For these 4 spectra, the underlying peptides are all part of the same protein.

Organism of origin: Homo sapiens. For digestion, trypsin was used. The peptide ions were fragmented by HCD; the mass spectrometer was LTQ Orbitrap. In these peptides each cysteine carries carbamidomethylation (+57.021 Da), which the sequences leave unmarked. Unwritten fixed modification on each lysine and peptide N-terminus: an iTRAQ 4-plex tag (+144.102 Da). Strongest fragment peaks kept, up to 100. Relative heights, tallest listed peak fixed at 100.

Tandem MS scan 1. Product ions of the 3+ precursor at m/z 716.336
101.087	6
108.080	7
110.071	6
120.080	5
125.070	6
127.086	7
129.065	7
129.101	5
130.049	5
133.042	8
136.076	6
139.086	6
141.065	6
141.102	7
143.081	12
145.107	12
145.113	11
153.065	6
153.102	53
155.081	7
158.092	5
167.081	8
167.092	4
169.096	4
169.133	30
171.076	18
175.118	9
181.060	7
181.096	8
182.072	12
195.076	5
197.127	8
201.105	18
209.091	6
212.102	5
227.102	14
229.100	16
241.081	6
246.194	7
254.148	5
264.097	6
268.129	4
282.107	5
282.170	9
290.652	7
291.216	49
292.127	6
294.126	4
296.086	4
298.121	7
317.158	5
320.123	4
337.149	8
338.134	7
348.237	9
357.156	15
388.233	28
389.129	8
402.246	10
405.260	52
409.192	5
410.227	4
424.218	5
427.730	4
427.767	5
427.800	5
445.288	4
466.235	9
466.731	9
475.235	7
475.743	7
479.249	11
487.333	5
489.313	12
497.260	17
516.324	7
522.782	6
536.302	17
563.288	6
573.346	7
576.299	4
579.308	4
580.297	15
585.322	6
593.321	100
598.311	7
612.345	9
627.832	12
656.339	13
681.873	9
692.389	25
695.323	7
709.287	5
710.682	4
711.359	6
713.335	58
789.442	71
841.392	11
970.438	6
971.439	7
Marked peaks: 110.07 H immonium | 133.04 C(cam) immonium | 169.13 int. PV-CO | 197.13 int. PV | 201.11 int. PM-CO | 209.09 int. EP-H2O | 227.10 int. EP | 229.10 int. PM | 254.15 int. PVG | 282.17 b(1) | 290.65 b(4)-H2O 2+ | 291.22 y(1) | 388.23 y(2)-NH3 | 389.13 int. PMC | 405.26 y(2) | 466.73 y(7)-NH3 2+ | 479.25 b(3)-H2O | 497.26 b(3) | 536.30 y(3) | 576.30 y(4)-NH3 | 580.30 b(4)-H2O | 593.32 y(4) | 598.31 b(4) | 692.39 y(5) | 695.32 b(5)-H2O | 713.34 b(5) | 789.44 y(6) | 841.39 b(6) | 970.44 b(7) | 971.44 b(7) 13C
Best match: HSQTDQEPMCPVGMNK (confident)

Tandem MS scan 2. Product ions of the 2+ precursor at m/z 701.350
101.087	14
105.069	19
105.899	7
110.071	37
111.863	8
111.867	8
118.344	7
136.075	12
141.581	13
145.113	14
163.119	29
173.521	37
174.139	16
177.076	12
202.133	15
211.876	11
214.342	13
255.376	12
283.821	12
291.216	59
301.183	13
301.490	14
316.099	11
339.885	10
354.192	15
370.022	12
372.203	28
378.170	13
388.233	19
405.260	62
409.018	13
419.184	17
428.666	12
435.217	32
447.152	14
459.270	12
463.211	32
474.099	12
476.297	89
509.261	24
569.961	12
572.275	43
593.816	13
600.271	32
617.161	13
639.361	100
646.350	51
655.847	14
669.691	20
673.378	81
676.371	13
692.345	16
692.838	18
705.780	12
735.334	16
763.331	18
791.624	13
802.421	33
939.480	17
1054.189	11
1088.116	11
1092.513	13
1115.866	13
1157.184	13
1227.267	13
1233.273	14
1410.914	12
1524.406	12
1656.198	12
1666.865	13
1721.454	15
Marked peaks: 110.07 H immonium | 136.08 Y immonium | 174.14 a(1) | 202.13 b(1) | 291.22 y(1) | 388.23 y(2)-NH3 | 405.26 y(2) | 435.22 a(3) | 459.27 y(3)-NH3 | 463.21 b(3) | 476.30 y(3) | 572.28 a(4) | 600.27 b(4) | 639.36 y(4) | 692.35 p-H2O 2+ | 692.84 p-NH3 2+ | 763.33 b(5) | 802.42 y(5) | 939.48 y(6)
Best match: GTCHYYANK (confident)

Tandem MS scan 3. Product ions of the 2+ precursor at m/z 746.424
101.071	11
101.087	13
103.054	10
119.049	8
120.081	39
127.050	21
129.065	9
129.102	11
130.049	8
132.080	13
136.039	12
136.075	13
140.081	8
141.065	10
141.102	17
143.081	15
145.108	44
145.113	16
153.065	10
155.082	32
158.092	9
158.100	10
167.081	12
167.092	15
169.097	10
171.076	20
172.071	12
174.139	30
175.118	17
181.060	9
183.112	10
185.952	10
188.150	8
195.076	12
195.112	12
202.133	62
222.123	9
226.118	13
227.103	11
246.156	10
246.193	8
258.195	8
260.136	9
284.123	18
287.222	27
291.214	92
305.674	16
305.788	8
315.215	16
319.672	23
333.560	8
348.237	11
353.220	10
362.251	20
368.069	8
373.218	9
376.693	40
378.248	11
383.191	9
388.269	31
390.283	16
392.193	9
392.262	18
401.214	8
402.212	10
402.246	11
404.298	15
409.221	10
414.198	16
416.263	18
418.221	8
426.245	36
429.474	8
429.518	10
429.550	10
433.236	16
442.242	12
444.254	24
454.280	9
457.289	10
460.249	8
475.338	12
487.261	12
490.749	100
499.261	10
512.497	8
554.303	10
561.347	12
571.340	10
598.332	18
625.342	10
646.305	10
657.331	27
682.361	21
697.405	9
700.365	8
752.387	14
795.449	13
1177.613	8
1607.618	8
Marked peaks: 101.07 Q immonium | 145.11 intact tag | 158.09 y(1)-NH3 | 174.14 a(1) | 175.12 y(1) | 202.13 b(1) | 287.22 a(2) | 315.22 b(2) | 409.22 y(4)-NH3 | 426.25 y(4) | 554.30 y(5) | 598.33 b(5) | 625.34 y(6) | 682.36 y(7) | 697.41 b(6) | 795.45 y(8) | 1177.61 y(12)
Best match: GLPGEVLGAQPGPR (confident)

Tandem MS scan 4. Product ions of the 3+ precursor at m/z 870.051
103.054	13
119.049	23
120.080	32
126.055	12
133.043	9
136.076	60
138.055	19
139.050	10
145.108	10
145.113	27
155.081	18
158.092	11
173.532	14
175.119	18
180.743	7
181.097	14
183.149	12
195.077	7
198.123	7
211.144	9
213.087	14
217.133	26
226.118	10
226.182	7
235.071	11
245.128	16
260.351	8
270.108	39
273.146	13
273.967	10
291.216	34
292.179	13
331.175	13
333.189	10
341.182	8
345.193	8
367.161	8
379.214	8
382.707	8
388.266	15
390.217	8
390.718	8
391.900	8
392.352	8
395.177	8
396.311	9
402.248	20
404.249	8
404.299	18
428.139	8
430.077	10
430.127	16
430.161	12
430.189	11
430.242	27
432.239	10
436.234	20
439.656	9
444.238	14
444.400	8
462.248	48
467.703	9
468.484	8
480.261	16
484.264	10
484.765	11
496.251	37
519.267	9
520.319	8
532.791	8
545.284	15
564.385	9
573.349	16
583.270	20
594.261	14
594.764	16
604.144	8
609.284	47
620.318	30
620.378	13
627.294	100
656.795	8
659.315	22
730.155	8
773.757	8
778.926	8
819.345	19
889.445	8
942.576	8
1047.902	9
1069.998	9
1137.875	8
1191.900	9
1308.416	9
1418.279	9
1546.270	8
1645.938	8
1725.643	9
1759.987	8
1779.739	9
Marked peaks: 120.08 F immonium | 133.04 C(cam) immonium | 136.08 Y immonium | 158.09 y(1)-NH3 | 175.12 y(1) | 245.13 y(2)-NH3 | 270.11 int. PGD | 292.18 b(1) | 333.19 y(3) | 379.21 b(2) | 462.25 b(3)-H2O | 480.26 b(3) | 496.25 y(4) | 594.26 y(10) 2+ | 594.76 y(10) 2+ 13C | 609.28 b(4)-H2O | 627.29 b(4) | 659.32 y(5) | 819.35 y(6)
Best match: FSTM[+15.9949]PFLYCNPGDVCYYASR (confident)

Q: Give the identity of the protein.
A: Collagen alpha-2(IV) chain (COL4A2, P08572).